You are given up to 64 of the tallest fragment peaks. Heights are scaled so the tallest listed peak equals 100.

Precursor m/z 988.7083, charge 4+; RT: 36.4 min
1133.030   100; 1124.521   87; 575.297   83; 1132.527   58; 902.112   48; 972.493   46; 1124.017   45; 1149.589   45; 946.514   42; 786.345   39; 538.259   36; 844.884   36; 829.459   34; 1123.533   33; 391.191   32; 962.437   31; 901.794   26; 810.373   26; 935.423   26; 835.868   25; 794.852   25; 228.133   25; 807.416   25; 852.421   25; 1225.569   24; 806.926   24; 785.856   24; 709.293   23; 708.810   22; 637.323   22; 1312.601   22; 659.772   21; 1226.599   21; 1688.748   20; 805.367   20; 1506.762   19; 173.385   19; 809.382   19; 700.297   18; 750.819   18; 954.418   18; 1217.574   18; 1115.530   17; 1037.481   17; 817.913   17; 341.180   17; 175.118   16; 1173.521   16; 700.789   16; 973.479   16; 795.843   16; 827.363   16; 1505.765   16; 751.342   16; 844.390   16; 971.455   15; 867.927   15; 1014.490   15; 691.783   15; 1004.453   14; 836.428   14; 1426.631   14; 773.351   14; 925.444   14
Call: NNSNNKTSNN[Deamidated]NNVTAVPAATPANTNNSTSNANTVFSER isolated at M+1
Probability correct: 10%
Not ruled out: NNSNNKTSN[Deamidated]NNNVTAVPAATPANTNNSTSNANTVFSER isolated at M+1 (confidence 10%); NNSNNKTSNN[Deamidated]N[Deamidated]NVTAVPAATPANTNNSTSNANTVFSER (confidence 10%); NNSNNKTSN[Deamidated]N[Deamidated]NNVTAVPAATPANTNNSTSNANTVFSER (confidence 5%); another sequence or form (confidence 65%)
Assignments for the first candidate:
1133.030   100 "y22 2+ 13C"; 1124.521   87 "y10"; 575.297   83 "?"; 1132.527   58 "y22 2+"; 902.112   48 "?"; 972.493   46 "?"; 1124.017   45 "y22-NH3 2+"; 1149.589   45 "?"; 946.514   42 "?"; 786.345   39 "b15-NH3 2+"; 538.259   36 "y4"; 844.884   36 "b16 2+ 13C"; 829.459   34 "?"; 1123.533   33 "y22-H2O 2+"; 391.191   32 "y3"; 962.437   31 "y18 2+"; 901.794   26 "?"; 810.373   26 "?"; 935.423   26 "?"; 835.868   25 "b16-NH3 2+"; 794.852   25 "b15 2+"; 228.133   25 "?"; 807.416   25 "?"; 852.421   25 "y7"; 1225.569   24 "y11"; 806.926   24 "?"; 785.856   24 "b15-H2O 2+"; 709.293   23 "?"; 708.810   22 "b13 2+"; 637.323   22 "y5"; 1312.601   22 "y12"; 659.772   21 "?"; 1226.599   21 "?"; 1688.748   20 "?"; 805.367   20 "?"; 1506.762   19 "?"; 173.385   19 "?"; 809.382   19 "?"; 700.297   18 "b13-NH3 2+"; 750.819   18 "b14-NH3 2+"; 954.418   18 "?"; 1217.574   18 "y24 2+"; 1115.530   17 "?"; 1037.481   17 "y9"; 817.913   17 "?"; 341.180   17 "PAAT internal"; 175.118   16 "y1"; 1173.521   16 "y23-NH3 2+"; 700.789   16 "?"; 973.479   16 "?"; 795.843   16 "?"; 827.363   16 "?"; 1505.765   16 "?"; 751.342   16 "?"; 844.390   16 "b16 2+"; 971.455   15 "?"; 867.927   15 "?"; 1014.490   15 "b20 2+"; 691.783   15 "?"; 1004.453   14 "y19-NH3 2+"; 836.428   14 "?"; 1426.631   14 "y13"; 773.351   14 "b7"; 925.444   14 "?"

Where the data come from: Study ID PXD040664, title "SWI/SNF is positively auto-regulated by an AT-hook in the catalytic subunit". The analysed material came from Saccharomyces cerevisiae. FLAG-purified SWI/SNF with 29N59 nucleosomes and Gal4-VP16, BS3 crosslinked, TCA precipitated, reduced, alkylated, trypsin digested, C18 desalted, strong cation exchange fractionated; LTQ Orbitrap Elite; pLink and Nexus crosslink search. Proteins were digested with trypsin. Fragment spectra were generated by HCD and measured on LTQ Orbitrap Elite.